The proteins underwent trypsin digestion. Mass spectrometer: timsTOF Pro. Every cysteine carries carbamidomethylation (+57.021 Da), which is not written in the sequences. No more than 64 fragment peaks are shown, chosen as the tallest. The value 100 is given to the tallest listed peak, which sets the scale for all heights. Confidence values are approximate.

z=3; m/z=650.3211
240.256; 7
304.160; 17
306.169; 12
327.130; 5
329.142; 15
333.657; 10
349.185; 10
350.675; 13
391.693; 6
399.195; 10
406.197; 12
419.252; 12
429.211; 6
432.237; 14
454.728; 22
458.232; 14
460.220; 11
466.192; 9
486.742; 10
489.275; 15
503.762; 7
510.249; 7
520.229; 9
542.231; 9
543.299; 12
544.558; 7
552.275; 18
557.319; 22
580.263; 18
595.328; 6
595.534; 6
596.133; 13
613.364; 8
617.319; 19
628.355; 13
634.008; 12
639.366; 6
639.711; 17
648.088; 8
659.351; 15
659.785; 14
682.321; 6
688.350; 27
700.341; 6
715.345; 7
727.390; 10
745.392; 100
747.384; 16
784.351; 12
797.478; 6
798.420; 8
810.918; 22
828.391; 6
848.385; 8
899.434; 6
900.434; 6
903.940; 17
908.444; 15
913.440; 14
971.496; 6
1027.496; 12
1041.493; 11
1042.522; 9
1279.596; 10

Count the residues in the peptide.
20 residues in total.

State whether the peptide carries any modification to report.
Yes, record deamidation on N9.

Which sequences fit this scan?
AAWGKVGGN[+0.9840]AGAYGAEALER
Confidence: 0.95
Other candidates: none close

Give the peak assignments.
304.16	y2
617.32	y5
688.35	y6
745.39	y7
908.44	y8
454.73	y8++
1279.60	y13
810.92	y17++
903.94	y18++
727.39	b8
913.44	b10
1041.49	b12
510.25	y10-NH3++
595.33	b6-H2O
329.14	VGGN[+0.9840] internal

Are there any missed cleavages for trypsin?
Yes, 1; the enzyme did not cut after K5.